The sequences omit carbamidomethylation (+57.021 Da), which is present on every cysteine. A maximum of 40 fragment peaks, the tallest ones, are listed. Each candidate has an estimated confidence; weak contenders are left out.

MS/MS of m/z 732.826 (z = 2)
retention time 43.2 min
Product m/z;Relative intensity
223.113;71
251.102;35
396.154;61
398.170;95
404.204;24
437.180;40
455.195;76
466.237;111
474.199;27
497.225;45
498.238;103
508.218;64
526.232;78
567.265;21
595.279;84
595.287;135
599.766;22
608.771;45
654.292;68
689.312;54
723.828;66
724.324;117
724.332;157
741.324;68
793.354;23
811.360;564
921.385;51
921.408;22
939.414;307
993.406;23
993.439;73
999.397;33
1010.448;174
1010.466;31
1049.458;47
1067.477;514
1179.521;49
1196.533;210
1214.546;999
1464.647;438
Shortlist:
#1 SYFGAQSEEYQR | 0.99
Modified residues: none | Bond coverage: 9 of 11 | From protein: Uncharacterized protein (A0A6M4B9K2) | Measured neutral mass: 1463.637 Da | Peptide ends: one end was not made by the enzyme
Annotation: 251.10 b(2); 398.17 b(3); 437.18 b(4)-H2O; 455.20 b(4); 466.24 y(3); 497.23 y(8)-NH3 2+; 498.24 a(5); 508.22 b(5)-H2O; 526.23 b(5); 595.29 y(4); 654.29 b(6); 689.31 y(11) 2+; 723.83 precursor-H2O 2+; 724.32 y(5); 741.32 b(7); 793.35 y(6)-H2O; 811.36 y(6); 921.41 y(7)-H2O; 939.41 y(7); 993.44 y(8)-NH3; 999.40 b(9); 1010.45 y(8); 1049.46 y(9)-H2O; 1067.48 y(9); 1196.53 y(10)-H2O; 1214.55 y(10); 1464.65 precursor

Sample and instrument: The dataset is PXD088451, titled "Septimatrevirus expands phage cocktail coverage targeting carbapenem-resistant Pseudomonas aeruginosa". The peptides result from digestion with trypsin. The experiment used timsTOF HT as its mass spectrometer.